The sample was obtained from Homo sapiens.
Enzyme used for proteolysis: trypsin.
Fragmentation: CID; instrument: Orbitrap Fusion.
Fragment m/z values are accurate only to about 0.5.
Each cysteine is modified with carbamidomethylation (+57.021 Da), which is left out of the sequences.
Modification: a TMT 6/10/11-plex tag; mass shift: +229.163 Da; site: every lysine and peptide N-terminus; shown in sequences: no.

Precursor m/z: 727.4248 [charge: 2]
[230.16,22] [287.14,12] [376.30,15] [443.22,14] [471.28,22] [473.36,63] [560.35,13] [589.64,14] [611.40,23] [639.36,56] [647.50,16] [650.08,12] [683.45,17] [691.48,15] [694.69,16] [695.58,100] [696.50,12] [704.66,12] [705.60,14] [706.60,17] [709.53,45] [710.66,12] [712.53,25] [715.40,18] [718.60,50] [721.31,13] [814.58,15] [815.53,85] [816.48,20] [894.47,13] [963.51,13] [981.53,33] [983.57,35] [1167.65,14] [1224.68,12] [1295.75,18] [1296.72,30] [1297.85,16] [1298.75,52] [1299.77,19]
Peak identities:
y1 +K: 376.30
y2 +P: 473.36
y3 +S: 560.35
y4 +S: 647.50
y6 +PA: 815.53
y8 +PA: 983.57
y10 +PS: 1167.65
b1 +G: 287.14
b3 +PS: 471.28
b5 +PA: 639.36
b8 +PAS: 894.47
b9 +S: 981.53
b9-H2O: 963.51
a3: 443.22
a5: 611.40
precursor-H2O++: 718.60
y6 isotope: 816.48
Ranked matches:
1) GPSPAPASSPK - confident
Modified residues: only the fixed ones
Chemical formula: C59[13C]8H110N14[15N]2O19
Monoisotopic mass: 1452.8342 Da
Error: +0.6 ppm
Intensity explained: 48%
Protein's organism: Homo sapiens
Observed mass: 1452.835 Da
Residues whose order the peaks leave open: P2-S3, P4-A5, P6-A7